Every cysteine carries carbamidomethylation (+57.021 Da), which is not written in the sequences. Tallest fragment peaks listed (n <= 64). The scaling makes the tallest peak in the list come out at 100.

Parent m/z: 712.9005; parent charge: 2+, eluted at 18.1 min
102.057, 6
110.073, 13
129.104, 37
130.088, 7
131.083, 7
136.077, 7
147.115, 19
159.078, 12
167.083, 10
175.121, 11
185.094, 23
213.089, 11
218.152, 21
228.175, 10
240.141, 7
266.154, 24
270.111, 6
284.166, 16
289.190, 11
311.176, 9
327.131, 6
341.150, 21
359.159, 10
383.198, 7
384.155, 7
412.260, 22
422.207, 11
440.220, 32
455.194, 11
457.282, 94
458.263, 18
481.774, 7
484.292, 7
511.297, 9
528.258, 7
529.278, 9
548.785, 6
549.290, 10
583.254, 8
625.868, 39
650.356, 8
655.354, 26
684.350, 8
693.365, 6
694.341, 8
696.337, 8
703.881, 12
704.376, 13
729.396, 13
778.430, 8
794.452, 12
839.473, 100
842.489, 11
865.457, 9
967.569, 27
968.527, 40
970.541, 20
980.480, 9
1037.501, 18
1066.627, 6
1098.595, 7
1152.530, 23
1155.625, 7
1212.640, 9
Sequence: SSPSVKPAVDPAAAK (very strong, 99%)
Modifications: none
Chemical formula: C62H105N17O21
Precursor error: +13.6 ppm
Explained intensity: 55%
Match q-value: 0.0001
Protein match: Anamorsin (CIAPIN1, Q6FI81)
Organism: Homo sapiens
Order not shown by the fragments: P3-S4, P7-D10, P11-A12
Peak assignments:
129.104	y(1)-H2O
130.088	y(1)-NH3
147.115	y(1)
167.083	internal-SP-H2O
185.094	internal-SP
213.089	internal-DP
218.152	y(2)
228.175	internal-VK
266.154	internal-PSV-H2O
284.166	internal-PSV
289.190	y(3)
311.176	internal-PAAA
341.150	b(4)-H2O
359.159	b(4)
383.198	internal-PAVD
412.260	internal-PSVK
440.220	b(5)-H2O
457.282	y(5)
484.292	y(10) 2+
625.868	y(13) 2+
839.473	y(9)
967.569	y(10)

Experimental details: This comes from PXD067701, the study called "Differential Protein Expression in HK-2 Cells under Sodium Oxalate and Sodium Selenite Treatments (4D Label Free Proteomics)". Source species: Homo sapiens. Sample conditions: strain: HK-2; material: cells. The protease used was trypsin. MS/MS on Q Exactive, fragmentation by HCD.